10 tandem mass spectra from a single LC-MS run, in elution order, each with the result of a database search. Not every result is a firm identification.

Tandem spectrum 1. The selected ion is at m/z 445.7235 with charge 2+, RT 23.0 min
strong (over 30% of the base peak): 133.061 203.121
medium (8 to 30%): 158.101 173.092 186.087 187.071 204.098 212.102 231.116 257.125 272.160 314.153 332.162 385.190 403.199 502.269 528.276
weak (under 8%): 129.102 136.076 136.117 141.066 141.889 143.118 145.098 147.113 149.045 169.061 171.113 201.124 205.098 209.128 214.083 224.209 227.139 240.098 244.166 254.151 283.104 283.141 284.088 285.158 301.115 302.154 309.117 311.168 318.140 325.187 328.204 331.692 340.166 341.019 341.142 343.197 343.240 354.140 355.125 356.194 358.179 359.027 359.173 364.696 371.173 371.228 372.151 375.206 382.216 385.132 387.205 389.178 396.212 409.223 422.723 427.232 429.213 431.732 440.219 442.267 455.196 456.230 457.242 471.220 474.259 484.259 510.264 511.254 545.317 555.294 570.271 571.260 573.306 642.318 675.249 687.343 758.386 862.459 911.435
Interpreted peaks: 133.06 is y1, 143.12 is internal-AV-CO, 145.10 is internal-TA-CO, 171.11 is internal-AV, 173.09 is internal-TA, 186.09 is y2-H2O, 187.07 is y2-NH3, 201.12 is internal-VT, 203.12 is a2, 204.10 is y2, 231.12 is b2, 254.15 is internal-VTA-H2O, 257.13 is internal-ANA, 272.16 is internal-VTA, 285.16 is internal-VAN, 301.12 is y3-NH3, 314.15 is b3-H2O, 318.14 is y3, 332.16 is b3, 343.20 is internal-TAVA, 356.19 is internal-AVAN, 371.23 is internal-VTAV, 372.15 is y4-NH3, 375.21 is a4, 385.19 is b4-H2O, 389.18 is y4, 403.20 is b4, 471.22 is y5-NH3, 484.26 is b5-H2O, 502.27 is b5, 555.29 is b6-H2O, 573.31 is b6, 642.32 is y7-H2O, 687.34 is b7, 758.39 is b8
Best hit: MVTAVANAN (99%)

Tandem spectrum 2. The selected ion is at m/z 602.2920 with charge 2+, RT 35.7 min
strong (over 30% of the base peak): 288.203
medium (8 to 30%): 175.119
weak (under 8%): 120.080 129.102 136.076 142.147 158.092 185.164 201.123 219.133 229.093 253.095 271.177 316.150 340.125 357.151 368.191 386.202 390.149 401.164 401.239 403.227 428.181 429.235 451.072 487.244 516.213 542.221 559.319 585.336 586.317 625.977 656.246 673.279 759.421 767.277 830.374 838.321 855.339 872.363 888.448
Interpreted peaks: 201.12 is y2-H2O, 219.13 is y2, 229.09 is b2, 340.13 is b3-NH3, 357.15 is b3, 428.18 is b4, 542.22 is b5, 656.25 is b6-NH3, 673.28 is b6, 855.34 is b8-NH3, 872.36 is b8
Best hit: NNQANMQALVT (90%)

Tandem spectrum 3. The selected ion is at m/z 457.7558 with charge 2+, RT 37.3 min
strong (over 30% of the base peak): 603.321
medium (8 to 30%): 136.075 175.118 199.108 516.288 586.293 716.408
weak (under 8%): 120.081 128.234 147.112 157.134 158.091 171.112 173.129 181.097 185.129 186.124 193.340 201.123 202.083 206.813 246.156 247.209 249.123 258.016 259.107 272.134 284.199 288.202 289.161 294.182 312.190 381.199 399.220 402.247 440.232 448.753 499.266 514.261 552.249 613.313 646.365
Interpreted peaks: 157.13 is internal-AI-CO, 158.09 is y1-NH3, 171.11 is a2, 173.13 is internal-IS-CO, 175.12 is y1, 181.10 is b2-H2O, 185.13 is internal-AI, 199.11 is b2, 201.12 is internal-IS, 202.08 is internal-SN, 272.13 is y2-NH3, 284.20 is a3, 289.16 is y2, 294.18 is b3-H2O, 312.19 is b3, 399.22 is b4, 402.25 is y3, 448.75 is precursor-H2O++, 499.27 is y4-NH3, 516.29 is y4, 586.29 is y5-NH3, 603.32 is y5, 716.41 is y6
Best hit: [Formyl]-VAISNLNR (85%)

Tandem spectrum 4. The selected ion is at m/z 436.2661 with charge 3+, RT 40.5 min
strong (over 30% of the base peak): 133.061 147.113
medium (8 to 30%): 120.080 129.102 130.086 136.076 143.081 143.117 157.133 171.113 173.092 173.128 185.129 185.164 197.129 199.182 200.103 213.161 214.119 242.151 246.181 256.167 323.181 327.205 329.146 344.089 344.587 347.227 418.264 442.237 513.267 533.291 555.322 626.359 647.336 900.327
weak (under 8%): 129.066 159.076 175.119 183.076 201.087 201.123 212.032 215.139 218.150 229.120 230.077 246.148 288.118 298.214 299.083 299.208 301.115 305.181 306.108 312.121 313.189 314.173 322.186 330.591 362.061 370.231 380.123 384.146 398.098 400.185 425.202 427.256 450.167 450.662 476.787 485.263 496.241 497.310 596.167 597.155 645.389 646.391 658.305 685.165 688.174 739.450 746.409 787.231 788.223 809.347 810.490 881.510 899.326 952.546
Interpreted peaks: 143.08 is b2, 242.15 is b3, 305.18 is y2, 370.23 is y6++, 442.24 is y3, 476.79 is y9++, 497.31 is b6, 555.32 is y4, 626.36 is y5, 739.45 is y6, 810.49 is y7, 881.51 is y8, 952.55 is y9
Best hit: AAVIAAAIALHK[Carbamidomethyl]T (35%)

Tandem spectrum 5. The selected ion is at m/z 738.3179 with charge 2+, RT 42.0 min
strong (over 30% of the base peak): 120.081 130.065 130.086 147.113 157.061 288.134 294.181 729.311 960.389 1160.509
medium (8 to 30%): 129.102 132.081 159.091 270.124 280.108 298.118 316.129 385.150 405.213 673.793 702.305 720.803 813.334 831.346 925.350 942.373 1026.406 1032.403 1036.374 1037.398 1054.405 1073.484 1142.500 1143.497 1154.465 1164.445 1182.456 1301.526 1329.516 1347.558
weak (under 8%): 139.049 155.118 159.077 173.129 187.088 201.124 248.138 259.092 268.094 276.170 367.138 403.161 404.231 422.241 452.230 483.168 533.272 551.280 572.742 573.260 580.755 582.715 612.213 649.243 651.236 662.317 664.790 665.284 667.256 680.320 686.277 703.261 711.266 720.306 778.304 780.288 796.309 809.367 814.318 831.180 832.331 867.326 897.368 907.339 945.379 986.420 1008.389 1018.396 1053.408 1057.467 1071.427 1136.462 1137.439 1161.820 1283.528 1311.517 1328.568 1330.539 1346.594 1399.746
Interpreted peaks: 120.08 is immonium F, 129.10 is y1-H2O, 130.09 is y1-NH3, 147.11 is y1, 159.09 is immonium W, 173.13 is internal-SL-CO, 201.12 is internal-SL, 259.09 is internal-EE, 276.17 is y2-H2O, 288.13 is a2, 294.18 is y2, 298.12 is b2-H2O, 316.13 is b2, 385.15 is b3-H2O, 403.16 is b3, 404.23 is y3-H2O, 405.21 is y3-NH3, 422.24 is y3, 533.27 is y4-H2O, 551.28 is y4, 580.76 is y9++, 662.32 is y5-H2O, 664.79 is y10-H2O++, 665.28 is y10-NH3++, 673.79 is y10++, 680.32 is y5, 729.31 is precursor-H2O++, 778.30 is b6-H2O, 796.31 is b6, 813.33 is y6-H2O, 814.32 is y6-NH3, 831.35 is y6, 907.34 is b7-H2O, 925.35 is b7, 942.37 is y7-H2O, 960.39 is y7, 1026.41 is a8, 1036.37 is b8-H2O, 1054.41 is b8, 1073.48 is y8, 1142.50 is y9-H2O, 1143.50 is y9-NH3, 1154.47 is a9, 1160.51 is y9, 1164.45 is b9-H2O, 1182.46 is b9, 1301.53 is a10, 1311.52 is b10-H2O, 1328.57 is y10-H2O, 1329.52 is b10, 1346.59 is y10
Best hit: EWSLEEEEQFK with a sodium ion in place of a proton (+21.982 Da); the site is not settled (90%)

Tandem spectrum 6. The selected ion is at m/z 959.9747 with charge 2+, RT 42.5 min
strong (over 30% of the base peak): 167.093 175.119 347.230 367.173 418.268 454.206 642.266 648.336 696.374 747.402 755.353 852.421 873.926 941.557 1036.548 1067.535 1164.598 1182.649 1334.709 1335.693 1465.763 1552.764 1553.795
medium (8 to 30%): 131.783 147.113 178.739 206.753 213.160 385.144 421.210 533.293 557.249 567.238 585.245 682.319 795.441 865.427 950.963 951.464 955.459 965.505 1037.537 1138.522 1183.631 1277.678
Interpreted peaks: 175.12 is y1, 367.17 is b3, 421.21 is internal-AVYS, 454.21 is b4, 557.25 is a5, 567.24 is b5-H2O, 585.25 is b5, 642.27 is b6, 682.32 is y6, 755.35 is b7, 852.42 is y8, 865.43 is y16-NH3++, 873.93 is y16++, 950.96 is precursor-H2O++, 951.46 is precursor-NH3++, 965.51 is y9, 1036.55 is y10, 1067.54 is b10, 1164.60 is y11, 1277.68 is y12, 1334.71 is y13, 1465.76 is y14, 1552.76 is y15
Best hit: TAH[Carbamidomethyl]SMGIQAIAVYSAADR (50%); alternatively [Carbamidomethyl]-TAHSMGIQAIAVYSAADR (25%)
The fragments leave the site open.

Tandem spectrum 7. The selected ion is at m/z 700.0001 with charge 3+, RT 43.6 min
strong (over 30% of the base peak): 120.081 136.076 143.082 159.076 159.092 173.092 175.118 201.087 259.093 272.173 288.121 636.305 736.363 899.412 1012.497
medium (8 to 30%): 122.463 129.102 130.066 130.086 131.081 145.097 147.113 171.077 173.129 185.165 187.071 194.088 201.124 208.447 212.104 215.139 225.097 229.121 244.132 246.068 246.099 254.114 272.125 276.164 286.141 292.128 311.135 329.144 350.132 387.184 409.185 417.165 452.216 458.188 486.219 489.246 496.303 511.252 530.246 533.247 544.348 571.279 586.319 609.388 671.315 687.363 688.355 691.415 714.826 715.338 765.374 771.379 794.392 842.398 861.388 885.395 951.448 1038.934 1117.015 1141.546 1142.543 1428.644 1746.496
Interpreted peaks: 143.08 is a2, 171.08 is b2, 175.12 is y1, 244.13 is a3, 254.11 is b3-H2O, 272.13 is b3, 286.14 is y4++, 311.14 is b4-H2O, 329.14 is b4, 458.19 is b5, 571.28 is b6, 771.38 is b8, 885.40 is y8
Best hit: [Formyl]-AATGEIISAEELGGAEVHC[Carbamidomethyl]R (30%); alternatively AAT[Formyl]GEIISAEELGGAEVHC[Carbamidomethyl]R (10%)
The fragments leave the site open.

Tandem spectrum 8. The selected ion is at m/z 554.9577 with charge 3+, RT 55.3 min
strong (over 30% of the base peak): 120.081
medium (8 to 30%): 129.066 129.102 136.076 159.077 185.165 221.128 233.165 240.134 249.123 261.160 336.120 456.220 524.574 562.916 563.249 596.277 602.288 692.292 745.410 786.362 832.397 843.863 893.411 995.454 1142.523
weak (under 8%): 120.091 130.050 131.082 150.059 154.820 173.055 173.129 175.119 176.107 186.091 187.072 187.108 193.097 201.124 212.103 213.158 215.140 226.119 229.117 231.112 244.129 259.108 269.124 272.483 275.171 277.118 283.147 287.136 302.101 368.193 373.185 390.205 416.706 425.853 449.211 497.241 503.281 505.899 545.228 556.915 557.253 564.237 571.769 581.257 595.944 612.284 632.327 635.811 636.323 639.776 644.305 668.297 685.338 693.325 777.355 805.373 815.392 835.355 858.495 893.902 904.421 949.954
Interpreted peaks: 129.10 is y1-H2O, 136.08 is immonium Y, 193.10 is a1, 275.17 is y2, 336.12 is b2, 390.21 is y3, 449.21 is b3, 503.28 is y4, 564.24 is b4, 632.33 is y5, 692.29 is b5, 745.41 is y6, 805.37 is b6, 858.50 is y7
Best hit: [Carbamidomethyl]-YDIDQLIIEIDQK (20%); alternatively [Carbamidomethyl]-YDLDQLIIEIDQK (20%)
Leucine and isoleucine cannot be told apart here.

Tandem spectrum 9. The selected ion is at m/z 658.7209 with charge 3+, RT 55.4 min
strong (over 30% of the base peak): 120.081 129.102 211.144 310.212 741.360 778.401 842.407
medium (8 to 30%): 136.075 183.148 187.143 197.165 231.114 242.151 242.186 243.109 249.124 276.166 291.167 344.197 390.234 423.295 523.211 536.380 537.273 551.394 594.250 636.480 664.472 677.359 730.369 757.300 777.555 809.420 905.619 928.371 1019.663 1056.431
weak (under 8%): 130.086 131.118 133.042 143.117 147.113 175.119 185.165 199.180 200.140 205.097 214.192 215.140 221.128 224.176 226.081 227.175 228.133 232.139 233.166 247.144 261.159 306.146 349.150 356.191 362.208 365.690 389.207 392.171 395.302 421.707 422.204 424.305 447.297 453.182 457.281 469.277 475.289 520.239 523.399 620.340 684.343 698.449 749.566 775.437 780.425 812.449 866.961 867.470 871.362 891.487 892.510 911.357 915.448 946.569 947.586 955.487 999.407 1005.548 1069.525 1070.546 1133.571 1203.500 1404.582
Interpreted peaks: 120.08 is immonium F, 129.10 is y1-H2O, 130.09 is y1-NH3, 147.11 is y1, 214.19 is a2, 224.18 is b2-H2O, 242.19 is b2, 291.17 is y3, 306.15 is internal-TGF, 310.21 is internal-PLV, 356.19 is internal-LQN, 390.23 is y4, 421.71 is y8++, 423.30 is internal-IPLV, 453.18 is internal-TGFM[Oxidation], 469.28 is internal-LLQN, 520.24 is y5-NH3, 523.40 is a5, 536.38 is internal-PLVLL, 537.27 is y5, 551.39 is b5, 620.34 is y6-CH4SO, 636.48 is a6, 664.47 is b6, 677.36 is y7-CH4SO, 684.34 is y6, 741.36 is y7, 749.57 is a7, 777.56 is b7, 842.41 is y8, 891.49 is y9-CH4SO, 905.62 is b8, 955.49 is y9, 1019.66 is b9, 1069.53 is y10
Best hit: KIPLVLLQNITGFM[Oxidation]VGSK (75%)

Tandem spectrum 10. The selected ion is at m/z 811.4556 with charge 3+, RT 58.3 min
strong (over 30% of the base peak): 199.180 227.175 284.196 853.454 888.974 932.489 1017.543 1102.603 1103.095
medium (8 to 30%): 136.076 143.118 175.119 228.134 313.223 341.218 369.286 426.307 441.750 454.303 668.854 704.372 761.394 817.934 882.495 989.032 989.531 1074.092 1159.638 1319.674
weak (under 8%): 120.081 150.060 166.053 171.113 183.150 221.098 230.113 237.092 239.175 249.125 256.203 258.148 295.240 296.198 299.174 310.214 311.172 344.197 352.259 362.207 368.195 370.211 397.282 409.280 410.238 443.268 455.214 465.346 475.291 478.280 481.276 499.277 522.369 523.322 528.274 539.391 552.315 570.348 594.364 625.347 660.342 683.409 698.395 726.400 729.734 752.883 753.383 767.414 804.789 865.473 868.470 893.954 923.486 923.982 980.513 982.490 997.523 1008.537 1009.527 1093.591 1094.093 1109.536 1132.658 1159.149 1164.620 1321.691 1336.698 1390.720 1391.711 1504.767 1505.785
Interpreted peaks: 120.08 is immonium F, 143.12 is internal-LG-CO, 171.11 is internal-LG, 175.12 is y1, 199.18 is a2, 227.18 is b2, 228.13 is internal-LN, 230.11 is internal-SAA, 256.20 is a3, 284.20 is b3, 299.17 is internal-ALN, 341.22 is internal-LGLG, 369.29 is a4, 370.21 is internal-AALN, 397.28 is b4, 426.31 is a5, 441.75 is y7++, 454.30 is b5, 455.21 is internal-PIED, 478.28 is y4, 625.35 is y5, 660.34 is y11-NH3++, 668.85 is y11++, 704.37 is y12++, 752.88 is y13-NH3++, 753.38 is y13-NH3++ 13C, 761.39 is y13++, 804.79 is precursor-H2O+++, 817.93 is y14++, 853.45 is y15++, 865.47 is y7-NH3, 882.50 is y7, 888.97 is y16++, 923.49 is y17-H2O++, 923.98 is y17-NH3++, 932.49 is y17++, 989.03 is y18++, 989.53 is y18++ 13C, 997.52 is y8, 1008.54 is y19-H2O++, 1017.54 is y19++, 1074.09 is y20++, 1093.59 is y21-H2O++, 1094.09 is y21-H2O++ 13C, 1102.60 is y21++, 1109.54 is y9-NH3, 1319.67 is y11-NH3, 1336.70 is y11, 1390.72 is y12-NH3, 1504.77 is y13-NH3
Best hit: ILGLGLSAALNAPIEDTRFGVFR via the M+2 peak (99%)

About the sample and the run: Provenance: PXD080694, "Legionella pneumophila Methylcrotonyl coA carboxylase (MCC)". The study covers Legionella pneumophila subsp. pneumophila and Legionella pneumophila subsp. pneumophila str. Philadelphia 1. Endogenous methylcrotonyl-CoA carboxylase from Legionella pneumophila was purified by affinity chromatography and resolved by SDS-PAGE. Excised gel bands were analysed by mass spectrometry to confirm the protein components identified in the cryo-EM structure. StrepXT affinity purification, SDS-PAGE, gel band excision, digestion, LC-MS/MS on Orbitrap Exploris 240. The proteins were cleaved with trypsin. Mass spectrometer used: Orbitrap Exploris 240.